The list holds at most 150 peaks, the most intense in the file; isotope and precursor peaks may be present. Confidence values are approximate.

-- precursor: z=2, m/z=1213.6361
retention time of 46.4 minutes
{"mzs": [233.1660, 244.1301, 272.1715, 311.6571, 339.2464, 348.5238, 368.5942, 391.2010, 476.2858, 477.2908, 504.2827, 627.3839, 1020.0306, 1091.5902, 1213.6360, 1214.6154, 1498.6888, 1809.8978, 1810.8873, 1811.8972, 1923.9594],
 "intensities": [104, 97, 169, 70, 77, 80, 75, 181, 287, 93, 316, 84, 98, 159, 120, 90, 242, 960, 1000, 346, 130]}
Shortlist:
* FISGVIPTIEYDFTTDIEIPR | very likely, 90%
Chemical formula: C113H172N24O35
Calculated monoisotopic mass: 2425.2417 Da
Mass error: +6.6 ppm
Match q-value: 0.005
Measured neutral mass: 2425.258 Da
Residues whose order the peaks leave open: F1-V5, P7-I9, E10-D12, F13-D16, I17-I19, P20-R21
Assigned peaks: 1810.8873 y15 isotope, 1809.8978 y15, 1811.8972 y15 2nd isotope, 504.2827 b5, 476.2858 a5, 1498.6888 y12, 272.1715 y2, 1091.5902 y9, 1213.6360 precursor^2+, 233.1660 a2, 244.1301 int(SGV), 477.2908 a5 isotope, 627.3839 y5

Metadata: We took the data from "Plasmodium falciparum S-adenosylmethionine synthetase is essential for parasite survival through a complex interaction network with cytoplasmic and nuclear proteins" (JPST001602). Experimental condition: organism: Plasmodium falciparum; strain: NF54; extract: streptavidin pull-down of biotinylated proteins; method: nanoLC-MS/MS Orbitrap Exploris 480 DDA positive mode. The protease used was trypsin. The peptide ions were fragmented by HCD.